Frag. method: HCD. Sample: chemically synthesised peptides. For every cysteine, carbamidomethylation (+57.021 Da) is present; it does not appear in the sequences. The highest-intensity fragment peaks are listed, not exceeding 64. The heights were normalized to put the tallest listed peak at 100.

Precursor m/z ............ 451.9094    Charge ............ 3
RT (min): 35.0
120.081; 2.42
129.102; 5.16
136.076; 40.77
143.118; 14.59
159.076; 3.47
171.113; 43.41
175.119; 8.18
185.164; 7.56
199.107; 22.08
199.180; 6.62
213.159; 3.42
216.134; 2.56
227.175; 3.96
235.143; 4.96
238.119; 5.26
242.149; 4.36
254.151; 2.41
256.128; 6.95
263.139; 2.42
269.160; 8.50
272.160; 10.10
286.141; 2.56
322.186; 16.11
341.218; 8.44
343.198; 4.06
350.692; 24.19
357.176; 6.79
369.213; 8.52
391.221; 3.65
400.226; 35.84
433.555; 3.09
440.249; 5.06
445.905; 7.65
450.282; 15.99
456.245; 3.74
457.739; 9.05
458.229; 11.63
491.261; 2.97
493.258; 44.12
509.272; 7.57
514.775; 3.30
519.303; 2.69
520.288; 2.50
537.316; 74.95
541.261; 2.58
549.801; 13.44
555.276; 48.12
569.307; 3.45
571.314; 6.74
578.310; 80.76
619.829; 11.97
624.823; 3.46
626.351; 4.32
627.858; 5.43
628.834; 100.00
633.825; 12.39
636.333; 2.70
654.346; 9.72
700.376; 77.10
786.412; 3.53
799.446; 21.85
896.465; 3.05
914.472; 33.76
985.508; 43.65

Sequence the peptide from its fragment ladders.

Precursor: m/z 451.9094; charge: 3+; neutral mass: 1352.706 Da.

With water plus a proton (19.018) as the starting point, the y ladder from the C-terminus reads:
y1 175.119: +156.101 = R
y2 322.186: +147.067 = F
y3 450.282: +128.096 = K
y4 537.316: +87.034 = S
y5 700.376: +163.060 = Y
y6 799.446: +99.070 = V
y7 914.472: +115.026 = D
y8 985.508: +71.036 = A
From the last y ion up to MH+: 368.21 = a gap, left open

The b ions, taken from the N-terminus, build up from a proton (1.007):
b2 199.107: +198.100 = a mass that would fit P + T
b3 256.128: +57.021 = G
b4 369.213: +113.085 = L/I
b5 440.249: +71.036 = A
b6 555.276: +115.027 = D
b7 654.346: +99.070 = V

These singly charged ions give only part of the sequence: (198.100 Da)GLADVYSKFR. I and L are not distinguished.

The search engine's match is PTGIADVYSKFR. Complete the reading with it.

Gap 198.100 -> PT (198.100)
Peptide mass: 1352.709 Da (calculated).

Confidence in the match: almost certain, 99%
Assigned peaks: 175.12 y1, 322.19 y2, 450.28 y3, 537.32 y4, 269.16 y4++, 700.38 y5, 350.69 y5++, 799.45 y6, 400.23 y6++, 914.47 y7, 457.74 y7++, 985.51 y8, 493.26 y8++, 549.80 y9++, 578.31 y10++, 628.83 y11++, 199.11 b2, 256.13 b3, 369.21 b4, 440.25 b5, 555.28 b6, 654.35 b7, 519.30 y4-H2O, 520.29 y4-NH3, 391.22 y6-H2O++, 896.47 y7-H2O, 569.31 y10-H2O++, 619.83 y11-H2O++, 238.12 b3-H2O, 636.33 b7-H2O, 171.11 a2, 341.22 a4, 626.35 a7, 445.91 parent-H2O+++, 159.08 internal-TG, 216.13 internal-SK, 235.14 internal-VY-CO, 242.15 internal-GIA, 254.15 internal-TGI-H2O, 263.14 internal-VY, 272.16 internal-TGI, 286.14 internal-ADV, 343.20 internal-TGIA, 357.18 internal-GIAD, 120.08 immonium F, 136.08 immonium Y